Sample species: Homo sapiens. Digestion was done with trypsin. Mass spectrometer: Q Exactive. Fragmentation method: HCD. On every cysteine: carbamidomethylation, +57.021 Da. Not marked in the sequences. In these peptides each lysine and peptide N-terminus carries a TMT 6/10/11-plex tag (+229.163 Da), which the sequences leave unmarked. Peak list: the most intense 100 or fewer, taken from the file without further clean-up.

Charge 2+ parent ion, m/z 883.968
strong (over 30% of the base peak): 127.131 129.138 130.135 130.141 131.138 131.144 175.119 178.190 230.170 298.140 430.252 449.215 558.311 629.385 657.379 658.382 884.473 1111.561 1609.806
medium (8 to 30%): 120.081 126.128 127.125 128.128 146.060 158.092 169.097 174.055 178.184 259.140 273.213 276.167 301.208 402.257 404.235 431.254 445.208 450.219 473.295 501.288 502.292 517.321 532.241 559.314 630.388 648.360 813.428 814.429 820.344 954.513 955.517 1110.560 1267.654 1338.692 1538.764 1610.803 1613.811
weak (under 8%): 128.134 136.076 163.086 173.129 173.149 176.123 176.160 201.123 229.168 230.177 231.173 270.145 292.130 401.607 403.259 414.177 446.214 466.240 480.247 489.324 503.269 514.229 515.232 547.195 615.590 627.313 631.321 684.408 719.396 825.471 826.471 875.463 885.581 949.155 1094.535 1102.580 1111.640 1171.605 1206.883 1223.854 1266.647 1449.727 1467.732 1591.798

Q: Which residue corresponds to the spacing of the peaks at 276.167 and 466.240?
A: Measured gap 190.073 versus residue mass 190.074: a match to tryptophan (W) with oxidation to kynurenine.

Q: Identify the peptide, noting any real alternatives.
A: AEAGVPAEFSIW(kyn)TR
Confidence: fairly confident, 90%

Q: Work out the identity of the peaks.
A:
* 558.31 = b4
* 131.14 = tag reporter
* 657.38 = b5
* 127.13 = tag reporter
* 130.14 = tag reporter
* 230.17 = tag ion
* 131.14 = tag reporter
* 658.38 = b5 isotope
* 629.39 = a5
* 130.14 = tag reporter
* 129.14 = tag reporter
* 175.12 = y1
* 430.25 = b2
* 449.22 = y3-17
* 298.14 = int(PAE)
* 559.31 = b4 isotope
* 126.13 = tag reporter
* 1110.56 = y9
* 501.29 = b3
* 301.21 = b1
* 273.21 = a1
* 630.39 = a5 isotope
* 402.26 = a2
* 813.43 = y6
* 128.13 = tag reporter
* 814.43 = y6 isotope
* 473.30 = a3
* 532.24 = int(PAEFS)
* 120.08 = immonium F
* 954.51 = b8
* 431.25 = b2 isotope
* 955.52 = b8 isotope
* 127.13 = tag reporter
* 450.22 = y3-17 isotope
* 259.14 = y2-17
* 158.09 = y1-17
* 445.21 = int(PAEF)
* 276.17 = y2
* 502.29 = b3 isotope
* 1266.65 = y11
* 826.47 = b7 isotope
* 825.47 = b7
* 231.17 = tag ion isotope
* 466.24 = y3
* 403.26 = a2 isotope
* 128.13 = tag reporter
* 875.46 = p-17^2+
* 446.21 = int(PAEF) isotope
* 176.12 = y1 isotope

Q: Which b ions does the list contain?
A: b1, b2, b3, b4, b5, b7 and b8.

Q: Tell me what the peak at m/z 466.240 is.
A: Identity of m/z 466.240: y3 - the last 3 residues (WTR), charge 1+.